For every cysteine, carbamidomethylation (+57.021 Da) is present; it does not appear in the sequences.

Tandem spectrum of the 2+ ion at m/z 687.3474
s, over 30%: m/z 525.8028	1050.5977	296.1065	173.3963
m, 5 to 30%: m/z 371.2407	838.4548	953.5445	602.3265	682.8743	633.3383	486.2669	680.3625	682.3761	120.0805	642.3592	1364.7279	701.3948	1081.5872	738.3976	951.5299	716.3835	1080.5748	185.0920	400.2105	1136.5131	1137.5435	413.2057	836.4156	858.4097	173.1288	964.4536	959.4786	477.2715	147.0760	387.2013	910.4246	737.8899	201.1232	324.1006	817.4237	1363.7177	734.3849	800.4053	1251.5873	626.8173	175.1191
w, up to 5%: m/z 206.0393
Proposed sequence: CYPPTLVGDPVR
Probability: 0.99
Modified residues: only the fixed ones; Calculated monoisotopic mass: 1372.6809 Da; Matched intensity: 41%; Bond coverage: 6 of 11; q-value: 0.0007; Species: Ferrimicrobium acidiphilum; Observed mass: 1372.680 Da
Fragment annotation:
mz,ion
175.1191,y1
296.1065,a2
324.1006,b2
371.2407,y3
477.2715,y9²⁺
486.2669,y4
525.8028,y10²⁺
642.3592,y6
953.5445,y9
1050.5977,y10
Further peaks fit a co-eluting peptide: RTEVFTTADDNQPSVEIHVLQGER (4+), giving b3 387.2013, y5 602.3265, b5 633.3383, y6 701.3948, b6 734.3849, y7 838.4548, y9 1080.5748

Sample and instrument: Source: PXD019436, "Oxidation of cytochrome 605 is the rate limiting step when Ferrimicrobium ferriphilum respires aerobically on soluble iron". The sample under study is from Ferrimicrobium acidiphilum DSM 19497. The sample: run type: fraction series; strain: DSM 19497; material: cells; fraction: basic reverse phase fraction 08. Enzyme used for proteolysis: trypsin. The instrument in this experiment was Orbitrap Fusion; ions were fragmented by HCD.